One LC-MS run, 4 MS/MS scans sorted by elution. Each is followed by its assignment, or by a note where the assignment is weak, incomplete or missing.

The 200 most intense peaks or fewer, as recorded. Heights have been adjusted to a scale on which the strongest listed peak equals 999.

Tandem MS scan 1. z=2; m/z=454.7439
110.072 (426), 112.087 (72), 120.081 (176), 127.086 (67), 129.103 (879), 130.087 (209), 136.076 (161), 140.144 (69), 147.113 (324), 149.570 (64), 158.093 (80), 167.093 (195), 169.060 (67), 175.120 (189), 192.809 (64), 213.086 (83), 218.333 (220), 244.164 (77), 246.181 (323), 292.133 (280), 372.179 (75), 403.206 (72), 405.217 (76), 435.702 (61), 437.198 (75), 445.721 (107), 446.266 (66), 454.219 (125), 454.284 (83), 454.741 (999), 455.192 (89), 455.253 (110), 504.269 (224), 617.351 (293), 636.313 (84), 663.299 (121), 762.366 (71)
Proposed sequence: M[Dioxidation]KIEEVK, fairly confident
From protein: RuvB-like 1 (RUVBL1, Q9Y265)
Position in protein: 1-7
Neutral mass: 907.473 Da
Peak identities: y1-H2O at 129.103, y1-NH3 at 130.087, y1 at 147.113, y2 at 246.181, b2 at 292.133, internal IEE at 372.179, b3 at 405.217, parent²⁺ at 454.741, y4 at 504.269, y5 at 617.351, b5 at 663.299, b6 at 762.366

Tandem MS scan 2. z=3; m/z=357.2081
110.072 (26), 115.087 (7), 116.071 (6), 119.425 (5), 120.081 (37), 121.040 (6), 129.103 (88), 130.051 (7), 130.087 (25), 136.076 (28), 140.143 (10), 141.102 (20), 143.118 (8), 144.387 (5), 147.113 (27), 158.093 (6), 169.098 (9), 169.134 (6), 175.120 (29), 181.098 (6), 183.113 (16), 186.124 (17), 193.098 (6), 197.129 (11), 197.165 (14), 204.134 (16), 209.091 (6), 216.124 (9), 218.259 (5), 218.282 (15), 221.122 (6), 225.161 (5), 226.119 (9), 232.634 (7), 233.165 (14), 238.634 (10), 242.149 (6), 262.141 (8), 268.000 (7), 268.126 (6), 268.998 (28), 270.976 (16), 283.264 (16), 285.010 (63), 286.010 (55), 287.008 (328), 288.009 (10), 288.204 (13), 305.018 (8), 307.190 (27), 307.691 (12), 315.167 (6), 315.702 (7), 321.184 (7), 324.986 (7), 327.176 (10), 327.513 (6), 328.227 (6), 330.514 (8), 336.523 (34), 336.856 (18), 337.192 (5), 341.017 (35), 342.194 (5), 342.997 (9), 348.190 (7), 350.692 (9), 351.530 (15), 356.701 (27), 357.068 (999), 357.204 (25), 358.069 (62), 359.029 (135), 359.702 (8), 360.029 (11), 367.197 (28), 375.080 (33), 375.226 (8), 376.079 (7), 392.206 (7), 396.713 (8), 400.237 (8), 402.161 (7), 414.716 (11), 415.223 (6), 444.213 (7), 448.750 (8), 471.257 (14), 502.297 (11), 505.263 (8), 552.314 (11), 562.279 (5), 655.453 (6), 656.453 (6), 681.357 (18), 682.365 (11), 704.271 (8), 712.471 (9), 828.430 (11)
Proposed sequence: KLFEK[Carbamidomethyl]YGK, leaning
Neutral mass: 1068.602 Da
Peak identities: immonium F at 120.081, y1-H2O at 129.103, y1-NH3 at 130.087, immonium Y at 136.076, y1 at 147.113, b3-H2O²⁺ at 186.124, y2 at 204.134, b2-NH3 at 225.161, parent-NH3³⁺ at 351.530, parent³⁺ at 357.204, y3 at 367.197, y6²⁺ at 414.716, y7²⁺ at 471.257, y4 at 552.314, y5 at 681.357, y5 13C at 682.365, y6 at 828.430

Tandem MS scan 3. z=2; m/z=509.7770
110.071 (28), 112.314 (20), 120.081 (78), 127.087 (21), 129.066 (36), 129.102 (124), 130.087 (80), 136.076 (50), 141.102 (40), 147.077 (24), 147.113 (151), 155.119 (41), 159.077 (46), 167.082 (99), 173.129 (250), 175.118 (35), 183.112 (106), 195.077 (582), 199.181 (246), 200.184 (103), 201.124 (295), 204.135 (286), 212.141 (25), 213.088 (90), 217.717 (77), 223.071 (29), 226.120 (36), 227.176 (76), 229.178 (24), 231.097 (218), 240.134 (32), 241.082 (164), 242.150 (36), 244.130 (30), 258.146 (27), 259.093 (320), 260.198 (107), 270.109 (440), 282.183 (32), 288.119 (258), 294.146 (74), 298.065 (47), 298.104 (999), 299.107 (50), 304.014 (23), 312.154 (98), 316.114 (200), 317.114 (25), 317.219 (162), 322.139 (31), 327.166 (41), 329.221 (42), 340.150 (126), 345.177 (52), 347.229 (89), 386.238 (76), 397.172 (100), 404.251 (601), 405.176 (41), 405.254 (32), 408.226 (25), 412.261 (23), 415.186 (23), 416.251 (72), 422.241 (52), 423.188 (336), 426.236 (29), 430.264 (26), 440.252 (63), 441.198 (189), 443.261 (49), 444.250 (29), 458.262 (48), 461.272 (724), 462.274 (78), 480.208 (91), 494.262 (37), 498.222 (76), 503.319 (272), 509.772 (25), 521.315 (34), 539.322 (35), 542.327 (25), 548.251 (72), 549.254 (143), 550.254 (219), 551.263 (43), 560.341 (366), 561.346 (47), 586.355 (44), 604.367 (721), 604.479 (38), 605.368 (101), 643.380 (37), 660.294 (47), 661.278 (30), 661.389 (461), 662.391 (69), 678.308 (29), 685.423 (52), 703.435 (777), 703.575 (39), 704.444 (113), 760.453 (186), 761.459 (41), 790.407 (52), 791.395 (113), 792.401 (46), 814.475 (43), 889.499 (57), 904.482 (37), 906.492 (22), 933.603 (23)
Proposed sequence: EE[Carbamidomethyl]VTVGSLK, tentative; else E[Carbamidomethyl]EVTVGSLK, doubtful; else [Carbamidomethyl]-EEVTVGSLK, doubtful
Neutral mass: 1017.539 Da
Peak identities, assuming the first: y1-H2O at 129.102, y1-NH3 at 130.087, y1 at 147.113, internal VGS-H2O at 226.120, internal TVG-H2O at 240.134, internal VGS at 244.130, internal TVG at 258.146, y2 at 260.198, a2 at 288.119, b2-H2O at 298.104, b2-H2O 13C at 299.107, b2 at 316.114, y3-H2O at 329.221, internal TVGS at 345.177, y3 at 347.229, y4-H2O at 386.238, b3-H2O at 397.172, y4 at 404.251, y4 13C at 405.254, b3 at 415.186, b4-H2O at 498.222, y5 at 503.319, parent²⁺ at 509.772, y6-H2O at 586.355, y6 at 604.367, y6 13C at 605.368, y7-H2O at 685.423, y7 at 703.435, y7 13C at 704.444, y8 at 889.499

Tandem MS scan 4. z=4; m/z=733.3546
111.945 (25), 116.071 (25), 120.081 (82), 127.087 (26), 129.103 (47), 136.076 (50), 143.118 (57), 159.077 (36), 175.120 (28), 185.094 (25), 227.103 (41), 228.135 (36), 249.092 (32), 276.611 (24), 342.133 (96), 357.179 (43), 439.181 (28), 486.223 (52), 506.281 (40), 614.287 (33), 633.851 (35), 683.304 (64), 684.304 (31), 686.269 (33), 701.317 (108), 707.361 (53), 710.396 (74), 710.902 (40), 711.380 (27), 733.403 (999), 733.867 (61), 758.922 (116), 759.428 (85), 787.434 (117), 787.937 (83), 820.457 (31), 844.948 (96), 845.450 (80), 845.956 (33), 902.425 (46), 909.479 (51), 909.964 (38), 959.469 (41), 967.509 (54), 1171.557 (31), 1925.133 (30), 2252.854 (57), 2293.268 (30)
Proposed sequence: [Carbamidomethyl]-IGEEQSPEDAEDGPPELLFIHGGHTAK, leaning
Neutral mass: 2929.389 Da
Peak identities: immonium F at 120.081, y1-H2O at 129.103, a1 at 143.118, internal SP at 185.094, internal PE at 227.103, b2 at 228.135, internal PED at 342.133, b3 at 357.179, b4 at 486.223, y14³⁺ at 506.281, b5 at 614.287, b6-H2O at 683.304, b6-H2O 13C at 684.304, b6 at 701.317, y7 at 707.361, y13²⁺ at 710.396, y13²⁺ 13C at 710.902, y14²⁺ at 758.922, y14²⁺ 13C at 759.428, y15²⁺ at 787.434, y15²⁺ 13C at 787.937, y8 at 820.457, y16²⁺ at 844.948, y16²⁺ 13C at 845.450, y16²⁺ 13C2 at 845.956, y17²⁺ at 909.479, y9 at 967.509

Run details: Material from Homo sapiens was analysed. The sample was digested using trypsin. Acquired on Q Exactive with HCD.